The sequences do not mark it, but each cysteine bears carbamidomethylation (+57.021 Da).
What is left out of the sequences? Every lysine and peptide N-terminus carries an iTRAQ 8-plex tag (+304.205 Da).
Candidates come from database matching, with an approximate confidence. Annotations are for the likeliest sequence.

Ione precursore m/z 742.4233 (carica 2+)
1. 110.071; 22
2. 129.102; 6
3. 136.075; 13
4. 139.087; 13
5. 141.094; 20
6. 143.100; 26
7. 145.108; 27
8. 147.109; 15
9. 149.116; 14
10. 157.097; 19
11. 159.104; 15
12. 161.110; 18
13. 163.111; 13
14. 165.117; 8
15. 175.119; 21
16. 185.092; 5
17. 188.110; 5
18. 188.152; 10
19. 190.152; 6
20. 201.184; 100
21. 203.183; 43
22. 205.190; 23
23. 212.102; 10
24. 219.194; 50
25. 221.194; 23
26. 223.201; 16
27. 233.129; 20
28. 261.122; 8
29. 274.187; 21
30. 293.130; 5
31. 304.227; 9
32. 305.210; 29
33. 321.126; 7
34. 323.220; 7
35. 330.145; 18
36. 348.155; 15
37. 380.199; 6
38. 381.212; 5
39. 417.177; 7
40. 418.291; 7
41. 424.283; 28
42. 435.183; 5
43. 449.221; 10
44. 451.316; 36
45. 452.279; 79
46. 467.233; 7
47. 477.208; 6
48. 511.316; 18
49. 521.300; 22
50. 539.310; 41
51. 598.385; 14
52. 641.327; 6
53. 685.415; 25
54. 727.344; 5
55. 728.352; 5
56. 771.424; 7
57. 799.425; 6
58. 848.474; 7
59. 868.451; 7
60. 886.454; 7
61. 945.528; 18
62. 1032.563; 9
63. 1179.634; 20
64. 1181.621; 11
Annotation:
| m/z | ion |
|---|---|
| 451.316 | y1 +K |
| 598.385 | y2 +F |
| 685.415 | y3 +S |
| 848.474 | y4 +Y |
| 945.528 | y5 +P |
| 1032.563 | y6 +S |
| 452.279 | b1 +F |
| 539.310 | b2 +S |
| 799.425 | b4 +PY |
| 886.454 | b5 +S |
| 521.300 | b2-H2O |
| 868.451 | b5-H2O |
| 424.283 | a1 |
| 511.316 | a2 |
| 330.145 | internal-SPY-H2O |
| 348.155 | internal-SPY |
| 435.183 | internal-SPYS |
| 136.075 | immonium Y |
| 305.210 | intact tag |
Top candidate: FSPYSFK (0.98)
PTMs: only the fixed ones | Molecular formula: C58[13C]14H106N14[15N]2O17 | Calculated monoisotopic mass: 1482.8332 Da | Precursor error: -0.8 ppm | Bonds covered: 6 of 6 | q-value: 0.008 | Protein: V-type proton ATPase subunit a (PTTT1_LOCUS40204, A0A8J9SDQ2) | Neutral mass: 1482.832 Da | Order not fixed by the main ion series: none

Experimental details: The analysed material came from Phaeodactylum tricornutum. Protein digestion was performed with trypsin. The instrument was LTQ Orbitrap Velos.